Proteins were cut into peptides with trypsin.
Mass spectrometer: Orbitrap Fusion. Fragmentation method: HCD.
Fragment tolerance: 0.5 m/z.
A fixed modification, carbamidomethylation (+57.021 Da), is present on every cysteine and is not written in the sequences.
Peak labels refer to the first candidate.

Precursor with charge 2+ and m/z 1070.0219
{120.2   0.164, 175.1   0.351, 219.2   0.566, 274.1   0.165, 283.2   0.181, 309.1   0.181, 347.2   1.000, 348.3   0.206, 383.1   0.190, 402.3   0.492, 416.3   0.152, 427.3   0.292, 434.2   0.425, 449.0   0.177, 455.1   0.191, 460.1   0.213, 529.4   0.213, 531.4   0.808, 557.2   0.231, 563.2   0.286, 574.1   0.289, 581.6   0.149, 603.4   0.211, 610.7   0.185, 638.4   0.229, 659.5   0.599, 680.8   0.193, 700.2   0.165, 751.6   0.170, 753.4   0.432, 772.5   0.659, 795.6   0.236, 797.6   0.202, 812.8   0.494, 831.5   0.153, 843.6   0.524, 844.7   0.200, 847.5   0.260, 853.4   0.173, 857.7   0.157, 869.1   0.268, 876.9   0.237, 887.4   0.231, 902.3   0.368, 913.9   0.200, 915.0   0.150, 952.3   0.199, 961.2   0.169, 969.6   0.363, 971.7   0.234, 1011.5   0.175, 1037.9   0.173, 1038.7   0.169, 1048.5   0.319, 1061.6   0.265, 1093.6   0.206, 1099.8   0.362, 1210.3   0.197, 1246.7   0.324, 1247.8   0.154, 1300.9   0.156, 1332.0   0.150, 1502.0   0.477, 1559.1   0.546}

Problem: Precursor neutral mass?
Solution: 2138.029 Da, which is the difference m/z − 1.00728 multiplied by 2.

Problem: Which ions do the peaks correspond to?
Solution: y1 175.1; b2 219.2; y2 274.1; b3 347.2; y3 402.3; b4-18 416.3; b4 434.2; y4 531.4; b5-18 563.2; b6 638.4; y5 659.5; y13(2+) 751.6; y6 772.5; y7 843.6; y7+i 844.7; y15(2+) 853.4; y17-18(2+) 952.3; y17(2+) 961.2; y8 971.7; y9 1099.8; y10 1246.7; y10+i 1247.8; y13 1502.0; y14 1559.1

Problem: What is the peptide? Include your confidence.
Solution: M[Oxidation]AQSFGPSAFQQALQEQVR [99%]

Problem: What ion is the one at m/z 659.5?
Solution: At m/z 659.5 the ion is y5, which denotes the last 5 residues (QEQVR), charge 1+.

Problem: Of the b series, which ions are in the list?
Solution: b2, b3, b4 and b6.